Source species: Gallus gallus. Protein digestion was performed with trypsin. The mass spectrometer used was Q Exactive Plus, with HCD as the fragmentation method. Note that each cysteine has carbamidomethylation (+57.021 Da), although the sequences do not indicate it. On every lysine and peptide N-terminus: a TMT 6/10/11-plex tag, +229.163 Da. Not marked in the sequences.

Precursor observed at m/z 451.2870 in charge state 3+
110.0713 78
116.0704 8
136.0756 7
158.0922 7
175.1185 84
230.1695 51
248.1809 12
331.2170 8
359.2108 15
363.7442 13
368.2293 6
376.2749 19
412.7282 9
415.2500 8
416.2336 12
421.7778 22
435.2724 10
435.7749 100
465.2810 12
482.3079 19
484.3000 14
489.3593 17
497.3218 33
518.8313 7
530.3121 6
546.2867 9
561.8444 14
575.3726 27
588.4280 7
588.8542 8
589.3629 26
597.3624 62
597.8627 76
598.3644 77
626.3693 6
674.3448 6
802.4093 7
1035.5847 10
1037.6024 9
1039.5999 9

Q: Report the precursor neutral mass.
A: Evaluating 3 × (m/z − 1.00728) gives 1350.839 Da.

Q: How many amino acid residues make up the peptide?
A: It contains 8 residues.

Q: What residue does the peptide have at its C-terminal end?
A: That is arginine (R).

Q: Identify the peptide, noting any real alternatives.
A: EGPKPPLR
Confidence: firm, 98%
Lower-ranked matches: none

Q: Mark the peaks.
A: 158.0922 -> y1-NH3, 175.1185 -> y1, 230.1695 -> intact tag, 331.2170 -> a1, 359.2108 -> b1, 368.2293 -> y3-NH3, 416.2336 -> b2, 435.7749 -> b4(2+), 465.2810 -> y4-NH3, 482.3079 -> y4, 484.3000 -> b5(2+), 497.3218 -> y7(2+), 589.3629 -> b7(2+)

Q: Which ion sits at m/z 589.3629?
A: The ion b7(2+) accounts for m/z 589.3629: the first 7 residues (EGPKPPL), charge 2+.

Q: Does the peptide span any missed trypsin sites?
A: No missed sites.